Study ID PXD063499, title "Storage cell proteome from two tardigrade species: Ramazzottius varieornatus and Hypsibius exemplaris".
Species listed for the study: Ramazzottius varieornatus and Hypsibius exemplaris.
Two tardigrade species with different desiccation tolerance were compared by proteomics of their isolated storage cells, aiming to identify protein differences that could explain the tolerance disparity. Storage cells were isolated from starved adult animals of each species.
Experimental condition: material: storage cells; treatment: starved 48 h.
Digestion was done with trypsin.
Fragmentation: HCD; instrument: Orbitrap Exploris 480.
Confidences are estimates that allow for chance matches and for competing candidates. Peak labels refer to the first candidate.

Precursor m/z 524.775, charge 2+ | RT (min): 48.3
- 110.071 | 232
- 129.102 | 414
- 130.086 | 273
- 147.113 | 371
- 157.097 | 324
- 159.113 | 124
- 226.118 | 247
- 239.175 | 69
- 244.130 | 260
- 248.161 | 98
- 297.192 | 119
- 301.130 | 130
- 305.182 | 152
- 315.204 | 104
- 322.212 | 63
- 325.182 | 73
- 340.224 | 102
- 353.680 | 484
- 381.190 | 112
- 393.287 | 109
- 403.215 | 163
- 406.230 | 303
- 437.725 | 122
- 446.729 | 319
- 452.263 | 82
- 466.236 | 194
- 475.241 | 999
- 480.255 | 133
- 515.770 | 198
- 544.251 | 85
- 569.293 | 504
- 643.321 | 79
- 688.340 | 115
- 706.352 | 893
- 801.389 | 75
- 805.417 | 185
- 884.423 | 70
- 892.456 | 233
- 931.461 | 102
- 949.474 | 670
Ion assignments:
m/z 147.113: y1 +K
m/z 248.161: y2 +T
m/z 305.182: y3 +G
m/z 406.230: y4 +T
m/z 569.293: y5 +Y
m/z 706.352: y6 +H
m/z 353.680: y6^2
m/z 805.417: y7 +V
m/z 403.215: y7^2
m/z 892.456: y8 +S
m/z 446.729: y8^2
m/z 949.474: y9 +G
m/z 475.241: y9^2
m/z 157.097: b2 +VG
m/z 244.130: b3 +S
m/z 480.255: b5 +VH
m/z 643.321: b6 +Y
m/z 801.389: b8 +TG
m/z 130.086: y1-NH3
m/z 688.340: y6-H2O
m/z 437.725: y8-H2O^2
m/z 931.461: y9-H2O
m/z 466.236: y9-H2O^2
m/z 226.118: b3-H2O
m/z 884.423: b9-H2O
m/z 129.102: a2
m/z 452.263: a5
m/z 515.770: prec-H2O^2
m/z 301.130: internal HY
m/z 381.190: internal GSVH
m/z 110.071: imm H
Hits:
  VGSVHYTGTK 0.99
PTMs: none | Formula: C46H73N13O15 | Calculated mass: 1047.5349 Da | Intensity explained: 91% | Bond coverage: 9 of 9 | Protein match: Secretory-abundant heat soluble protein 2 (SAHS2, J7MAN2) | Neutral mass: 1047.535 Da | Cleavage: one end was not made by the enzyme | Order taken from the database: none